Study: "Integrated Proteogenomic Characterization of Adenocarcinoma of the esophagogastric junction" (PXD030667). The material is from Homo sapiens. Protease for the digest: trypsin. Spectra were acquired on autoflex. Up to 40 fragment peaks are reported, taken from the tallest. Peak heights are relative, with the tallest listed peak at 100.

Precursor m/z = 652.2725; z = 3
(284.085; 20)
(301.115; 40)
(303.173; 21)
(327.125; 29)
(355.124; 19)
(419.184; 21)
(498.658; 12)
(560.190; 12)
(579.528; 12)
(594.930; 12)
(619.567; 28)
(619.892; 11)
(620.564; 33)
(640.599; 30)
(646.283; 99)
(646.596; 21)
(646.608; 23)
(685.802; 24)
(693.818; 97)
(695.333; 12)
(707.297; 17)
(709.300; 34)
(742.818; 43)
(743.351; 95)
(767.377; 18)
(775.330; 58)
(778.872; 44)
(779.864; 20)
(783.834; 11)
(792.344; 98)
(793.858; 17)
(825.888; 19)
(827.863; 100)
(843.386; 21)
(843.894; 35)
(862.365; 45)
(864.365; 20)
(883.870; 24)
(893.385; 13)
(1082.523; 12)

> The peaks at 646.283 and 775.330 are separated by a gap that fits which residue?
The residue mass of glutamate (E) is 129.043, which matches the gap of 129.047.

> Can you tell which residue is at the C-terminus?
Residue: arginine (R).

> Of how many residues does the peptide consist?
17 amino acid residues.

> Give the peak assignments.
303.173 (y2 +QR), 646.283 (y5 +NND), 775.330 (y6 +E), 862.365 (y7 +S), 707.297 (y11++), 742.818 (y12++ +A), 792.344 (y13++ +V), 827.863 (y14++ +A), 301.115 (b3 +GNE), 693.818 (y12-H3PO4++), 743.351 (y13-H3PO4++), 783.834 (y13-NH3++), 778.872 (y14-H3PO4++), 843.386 (y15-H3PO4++), 883.870 (y15-NH3++), 284.085 (b3-NH3), 355.124 (b4-NH3), 767.377 (b8-H3PO4), 1082.523 (b11-H3PO4), 646.608 (precursor-NH3+++), 843.894 (y15-H3PO4++ 13C)

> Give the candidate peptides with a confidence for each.
  GNEAVAS(+79.97)RDLSENNDQR: very strong, 98%

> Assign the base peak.
m/z 827.863 is identified as y14++, representing the last 14 residues (AVASRDLSENNDQR), charge 2+.

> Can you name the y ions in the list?
y2, y5, y6, y7, y11, y12, y13 and y14.

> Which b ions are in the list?
b3.